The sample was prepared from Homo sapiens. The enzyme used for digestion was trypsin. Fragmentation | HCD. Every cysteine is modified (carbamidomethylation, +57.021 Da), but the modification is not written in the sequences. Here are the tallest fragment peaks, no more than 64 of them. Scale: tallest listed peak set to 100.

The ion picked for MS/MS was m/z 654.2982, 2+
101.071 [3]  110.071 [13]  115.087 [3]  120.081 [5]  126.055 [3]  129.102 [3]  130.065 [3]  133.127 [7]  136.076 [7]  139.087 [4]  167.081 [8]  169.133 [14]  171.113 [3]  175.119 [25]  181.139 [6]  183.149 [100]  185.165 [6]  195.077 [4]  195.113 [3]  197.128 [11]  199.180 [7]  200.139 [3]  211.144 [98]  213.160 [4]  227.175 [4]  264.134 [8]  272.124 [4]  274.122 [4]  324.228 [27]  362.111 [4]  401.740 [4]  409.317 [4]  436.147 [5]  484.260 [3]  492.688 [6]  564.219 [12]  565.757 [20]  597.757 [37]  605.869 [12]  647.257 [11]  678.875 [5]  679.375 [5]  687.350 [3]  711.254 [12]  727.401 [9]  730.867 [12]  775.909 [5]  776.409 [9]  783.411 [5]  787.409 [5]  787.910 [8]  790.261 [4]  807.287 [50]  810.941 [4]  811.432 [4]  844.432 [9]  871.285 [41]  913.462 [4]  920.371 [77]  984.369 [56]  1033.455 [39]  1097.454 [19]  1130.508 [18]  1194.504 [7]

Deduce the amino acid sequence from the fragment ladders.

Precursor m/z = 654.2982, charge = 2+, neutral mass = 1306.582 Da.

For the y series, read from the C-terminus and start from water plus a proton (19.018):
y1 175.119: +156.101 = R
y? 564.219: +389.100 = a gap, left open
y? 711.254: +147.035 = M(+15.99)
y? 871.285: +160.031 = C(+57.02)
y? 984.369: +113.084 = L/I
y? 1097.454: +113.085 = L/I
y? 1194.504: +97.050 = P
Step from the final y ion to the whole peptide (MH+): 113.09 = L/I

Stepping through the b ions from the N-terminus, beginning from a proton (1.007):
b2 211.144: +210.137 = perhaps L/I + P (order unknown)
b3 324.228: +113.084 = L/I

Result: LPLLCM(ox)[gap 389.100]R, incomplete where a mass is shown. L = Leu or Ile.

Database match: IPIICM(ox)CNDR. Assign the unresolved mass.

389.100 Da is C(cam)ND, whose residues add up to 389.101.
Total: 1306.583 Da calculated, 1306.582 Da from the precursor.

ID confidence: 99%
Fragment matches:
a2	183.149
b2	211.144
y7-CH4SO	920.371
y7	984.369
y6-CH4SO	807.287
y6	871.285
y8-CH4SO	1033.455
y9 2+	597.757
b3	324.228
y1	175.119
y9-CH4SO 2+	565.757
y8	1097.454
y9-CH4SO	1130.508
y5	711.254
y4	564.219
y5-CH4SO	647.257
y9	1194.504
internal II-CO	199.180
y7 2+	492.688
y6 2+	436.147
internal IC	274.122
internal II	227.175
internal PIIC	484.260